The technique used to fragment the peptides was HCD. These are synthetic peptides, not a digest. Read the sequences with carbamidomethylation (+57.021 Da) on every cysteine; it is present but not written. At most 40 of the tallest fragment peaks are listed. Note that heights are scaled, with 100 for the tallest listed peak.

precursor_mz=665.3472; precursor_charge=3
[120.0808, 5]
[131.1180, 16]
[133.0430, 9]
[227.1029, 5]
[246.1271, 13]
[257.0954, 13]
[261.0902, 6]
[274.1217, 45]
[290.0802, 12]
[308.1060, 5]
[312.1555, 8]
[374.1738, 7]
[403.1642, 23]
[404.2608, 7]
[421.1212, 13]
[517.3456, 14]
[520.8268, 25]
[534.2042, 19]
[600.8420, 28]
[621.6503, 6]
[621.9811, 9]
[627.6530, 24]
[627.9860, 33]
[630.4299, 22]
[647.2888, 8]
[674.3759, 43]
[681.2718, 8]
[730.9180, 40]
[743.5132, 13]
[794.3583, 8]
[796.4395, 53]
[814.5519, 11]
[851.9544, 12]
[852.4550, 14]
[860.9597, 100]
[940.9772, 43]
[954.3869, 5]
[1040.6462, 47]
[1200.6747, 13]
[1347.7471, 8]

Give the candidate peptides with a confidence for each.
ICEMLFCPEAILLTRK
Conf.: very high, 99%

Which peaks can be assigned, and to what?
120.0808 = imm. F, 133.0430 = imm. C(cam), 227.1029 = PE internal, 246.1271 = a2, 261.0902 = EM internal, 274.1217 = b2, 290.0802 = CE internal, 308.1060 = FC internal, 374.1738 = EML internal, 403.1642 = b3, 404.2608 = y3, 421.1212 = CEM internal, 517.3456 = y4, 520.8268 = y9++, 534.2042 = b4, 600.8420 = y10++, 627.6530 = y15+++, 627.9860 = y15+++ isotope, 630.4299 = y5, 647.2888 = b5, 674.3759 = y11++, 730.9180 = y12++, 743.5132 = y6, 794.3583 = b6, 796.4395 = y13++, 814.5519 = y7, 851.9544 = y14-H2O++, 852.4550 = y14-H2O++ isotope, 860.9597 = y14++, 940.9772 = y15++, 954.3869 = b7, 1040.6462 = y9, 1200.6747 = y10, 1347.7471 = y11